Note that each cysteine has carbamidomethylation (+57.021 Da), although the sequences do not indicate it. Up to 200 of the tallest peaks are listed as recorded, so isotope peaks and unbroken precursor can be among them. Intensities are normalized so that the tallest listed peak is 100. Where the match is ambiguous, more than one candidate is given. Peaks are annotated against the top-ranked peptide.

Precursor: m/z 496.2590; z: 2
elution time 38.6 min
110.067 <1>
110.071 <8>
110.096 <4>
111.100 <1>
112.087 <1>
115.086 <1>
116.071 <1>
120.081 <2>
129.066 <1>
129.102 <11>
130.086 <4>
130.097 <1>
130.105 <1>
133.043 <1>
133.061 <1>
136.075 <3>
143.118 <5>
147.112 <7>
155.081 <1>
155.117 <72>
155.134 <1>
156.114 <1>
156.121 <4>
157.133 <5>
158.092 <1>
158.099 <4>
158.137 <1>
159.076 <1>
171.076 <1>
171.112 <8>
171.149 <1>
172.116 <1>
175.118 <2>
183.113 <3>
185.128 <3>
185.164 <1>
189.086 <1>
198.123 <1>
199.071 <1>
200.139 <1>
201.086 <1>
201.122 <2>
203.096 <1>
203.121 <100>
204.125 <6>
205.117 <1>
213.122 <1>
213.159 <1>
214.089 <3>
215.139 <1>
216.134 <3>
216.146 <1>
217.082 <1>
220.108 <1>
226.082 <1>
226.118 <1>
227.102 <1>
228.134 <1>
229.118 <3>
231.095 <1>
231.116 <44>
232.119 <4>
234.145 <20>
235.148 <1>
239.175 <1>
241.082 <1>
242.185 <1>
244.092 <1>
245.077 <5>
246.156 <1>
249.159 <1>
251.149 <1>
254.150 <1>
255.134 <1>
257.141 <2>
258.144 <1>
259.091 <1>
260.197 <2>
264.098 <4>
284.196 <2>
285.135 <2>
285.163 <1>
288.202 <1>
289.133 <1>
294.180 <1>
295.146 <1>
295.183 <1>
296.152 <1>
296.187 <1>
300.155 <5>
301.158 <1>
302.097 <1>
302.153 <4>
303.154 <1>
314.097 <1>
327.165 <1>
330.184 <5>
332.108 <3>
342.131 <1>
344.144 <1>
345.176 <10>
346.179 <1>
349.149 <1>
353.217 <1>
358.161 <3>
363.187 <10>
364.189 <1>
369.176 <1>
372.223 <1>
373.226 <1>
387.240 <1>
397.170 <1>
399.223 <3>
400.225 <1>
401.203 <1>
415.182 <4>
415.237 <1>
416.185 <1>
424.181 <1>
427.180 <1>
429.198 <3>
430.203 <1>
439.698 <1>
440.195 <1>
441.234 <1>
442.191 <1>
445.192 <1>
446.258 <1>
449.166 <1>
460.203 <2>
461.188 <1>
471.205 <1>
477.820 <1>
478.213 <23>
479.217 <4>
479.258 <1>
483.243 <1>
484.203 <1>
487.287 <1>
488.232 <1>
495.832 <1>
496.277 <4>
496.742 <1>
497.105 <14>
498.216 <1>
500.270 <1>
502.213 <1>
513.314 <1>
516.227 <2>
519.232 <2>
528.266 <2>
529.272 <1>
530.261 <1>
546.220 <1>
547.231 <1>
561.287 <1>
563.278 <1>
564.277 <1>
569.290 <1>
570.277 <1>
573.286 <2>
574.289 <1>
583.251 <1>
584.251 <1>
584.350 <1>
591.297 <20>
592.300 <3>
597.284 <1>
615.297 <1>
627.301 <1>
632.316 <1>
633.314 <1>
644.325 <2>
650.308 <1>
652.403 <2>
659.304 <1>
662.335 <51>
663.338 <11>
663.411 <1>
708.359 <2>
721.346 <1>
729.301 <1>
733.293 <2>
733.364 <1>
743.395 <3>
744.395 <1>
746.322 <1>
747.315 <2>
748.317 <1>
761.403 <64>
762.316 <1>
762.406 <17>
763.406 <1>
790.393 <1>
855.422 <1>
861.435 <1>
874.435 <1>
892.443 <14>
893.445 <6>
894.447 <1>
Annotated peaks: y1 (147.112), y2 (234.145), y3 (363.187), y4 (478.213), y5 (591.297), y5^2 (296.152), y6 (662.335), y7 (761.403), y8 (892.443), b2 (231.116), b3 (330.184), y1-18 (129.102), y1-17 (130.086), y2-18 (216.134), y3-18 (345.176), y4-18 (460.203), y4-17 (461.188), y4-17^2 (231.095), y5-18 (573.286), y6-18 (644.325), y7-18 (743.395), y8-18 (874.435), a2 (203.121), int VA-28 (143.118), int AI-28 (157.133), int VA (171.112), int AI (185.128), int ES-28 (189.086), int ES-18 (199.071), int ID-28 (201.122), int ES (217.082), int ID (229.118), int DE (245.077), int VAI (284.196), int AID (300.155), int MVA (302.153), int DES-18 (314.097), int DES (332.108), int IDE (358.161), int VAID (399.223), int MVAI (415.237), int AIDE (429.198), int IDES (445.192), y1-18 13C (130.105), int AI-28 13C (158.137), int VA 13C (172.116), a2 13C (204.125), b2 13C (232.119), y2 13C (235.148), int AID 13C (301.158), int MVA 13C (303.154), y3-18 13C (346.179), y3 13C (364.189), int VAID 13C (400.225), int AIDE 13C (430.203), y4 13C (479.217), y5-18 13C (574.289), y5 13C (592.300), y6 13C (663.338), y7-18 13C (744.395), y7 13C (762.406), y7 13C2 (763.406), y8 13C (893.445), y8 13C2 (894.447)
Sequences that fit:
  VMVAIDESK - very high
Mods: none; Molecular formula: C42H74N10O15S; Monoisotopic mass: 990.5056 Da; Mass error: -2.2 ppm; Explained intensity: 70%; Cleavages seen: 8 of 8; Order not fixed by the main ion series: none
Likely interfering peptide: HFFDGEIK [z=2] - y2 (260.197), b2 (285.135), y4 (446.258), b4 (547.231), y5 (561.287), y6 (708.359), b6 (733.293), y7 (855.422)

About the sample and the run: Sample details: organism: Brassica napus; material: rapeseed protein isolate; extract: alkaline extraction, acid precipitation, soluble at pH 7.2, ultrafiltration 3 kDa. The enzyme used for digestion was trypsin. The measurements used Orbitrap Exploris 480 as the mass spectrometer and HCD for fragmentation.